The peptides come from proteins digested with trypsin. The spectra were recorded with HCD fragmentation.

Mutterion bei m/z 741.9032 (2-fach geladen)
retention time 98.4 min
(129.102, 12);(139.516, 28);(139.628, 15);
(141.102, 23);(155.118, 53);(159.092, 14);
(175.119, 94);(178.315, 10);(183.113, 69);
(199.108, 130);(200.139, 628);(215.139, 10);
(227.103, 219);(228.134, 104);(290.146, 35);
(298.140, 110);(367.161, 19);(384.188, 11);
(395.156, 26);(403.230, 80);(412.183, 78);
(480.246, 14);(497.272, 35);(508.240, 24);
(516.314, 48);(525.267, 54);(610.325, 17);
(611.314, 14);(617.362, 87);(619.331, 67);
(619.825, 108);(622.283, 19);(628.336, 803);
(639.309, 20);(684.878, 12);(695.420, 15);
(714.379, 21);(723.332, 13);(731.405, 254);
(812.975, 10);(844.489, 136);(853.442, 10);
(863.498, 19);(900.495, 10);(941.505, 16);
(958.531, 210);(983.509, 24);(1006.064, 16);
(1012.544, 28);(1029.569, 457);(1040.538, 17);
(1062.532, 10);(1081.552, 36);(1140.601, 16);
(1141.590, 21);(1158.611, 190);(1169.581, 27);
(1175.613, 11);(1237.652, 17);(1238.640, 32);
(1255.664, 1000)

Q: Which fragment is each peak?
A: {"y1": 175.119, "y2": 290.146, "y3": 403.230, "y4": 516.314, "y5": 617.362, "y6": 731.405, "y7": 844.489, "y8": 958.531, "y9": 1029.569, "y10": 1158.611, "y11": 1255.664, "y11++": 628.336, "y12++": 684.878, "b2": 228.134, "b5": 525.267, "b6": 639.309, "y6-NH3": 714.379, "y8-NH3": 941.505, "y9-NH3": 1012.544, "y10-H2O": 1140.601, "y10-NH3": 1141.590, "y11-H2O": 1237.652, "y11-NH3": 1238.640, "y11-H2O++": 619.331, "y11-NH3++": 619.825, "b5-NH3": 508.240, "b6-NH3": 622.283, "a2": 200.139, "a5": 497.272, "a6": 611.314, "int(PE-CO)": 199.108, "int(TI)": 215.139, "int(PE)": 227.103, "int(PEA)": 298.140, "int(PEAN)": 412.183}

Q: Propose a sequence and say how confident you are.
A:
1. NIPEANLNTILDR, 99%

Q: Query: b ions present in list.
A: b2, b5 and b6.

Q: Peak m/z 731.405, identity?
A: m/z 731.405 corresponds to y6, i.e. the last 6 residues (NTILDR), charge 1+.